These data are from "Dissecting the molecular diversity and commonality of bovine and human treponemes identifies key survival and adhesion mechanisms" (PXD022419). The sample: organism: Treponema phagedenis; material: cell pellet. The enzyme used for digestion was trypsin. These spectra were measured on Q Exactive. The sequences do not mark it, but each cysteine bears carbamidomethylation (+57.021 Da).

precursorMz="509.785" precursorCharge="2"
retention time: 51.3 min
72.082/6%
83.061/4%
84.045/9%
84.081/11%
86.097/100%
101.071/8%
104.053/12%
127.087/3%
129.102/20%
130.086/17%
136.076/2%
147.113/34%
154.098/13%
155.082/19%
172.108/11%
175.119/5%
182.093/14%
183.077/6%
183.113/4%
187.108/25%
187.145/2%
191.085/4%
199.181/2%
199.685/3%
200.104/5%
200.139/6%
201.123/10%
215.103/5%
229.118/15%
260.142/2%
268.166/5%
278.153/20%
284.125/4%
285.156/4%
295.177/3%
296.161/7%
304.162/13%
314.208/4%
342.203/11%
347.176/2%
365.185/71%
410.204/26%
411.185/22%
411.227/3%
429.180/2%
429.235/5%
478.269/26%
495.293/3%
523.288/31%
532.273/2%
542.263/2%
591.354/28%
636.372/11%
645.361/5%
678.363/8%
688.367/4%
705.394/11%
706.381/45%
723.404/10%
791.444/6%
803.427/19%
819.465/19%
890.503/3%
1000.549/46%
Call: QALDLISMK, probability 99%
Modified residues: none
Monoisotopic mass: 1017.5529 Da
Explained intensity: 73%
Protein match: Pyrophosphate--fructose 6-phosphate 1-phosphotransferase (pfp, A0A0B7GS32)
Measured neutral mass: 1017.555 Da
Peak identities:
* 84.045 = imm. Q-NH3
* 84.081 = imm. K-NH3
* 86.097 = imm. L/I
* 101.071 = a1
* 104.053 = imm. M
* 129.102 = y1-H2O
* 130.086 = y1-NH3
* 147.113 = y1
* 172.108 = a2
* 182.093 = b2-H2O
* 183.077 = b2-NH3
* 183.113 = internal IS-H2O
* 200.104 = b2
* 201.123 = internal IS
* 229.118 = internal LD
* 260.142 = y2-H2O
* 278.153 = y2
* 295.177 = b3-H2O
* 296.161 = b3-NH3
* 314.208 = internal LIS
* 342.203 = internal LDL
* 347.176 = y3-H2O
* 365.185 = y3
* 410.204 = b4-H2O
* 411.185 = b4-NH3
* 429.235 = internal DLIS
* 478.269 = y4
* 523.288 = b5-H2O
* 591.354 = y5
* 636.372 = b6-H2O
* 688.367 = y6-H2O
* 706.381 = y6
* 723.404 = b7-H2O
* 819.465 = y7
* 890.503 = y8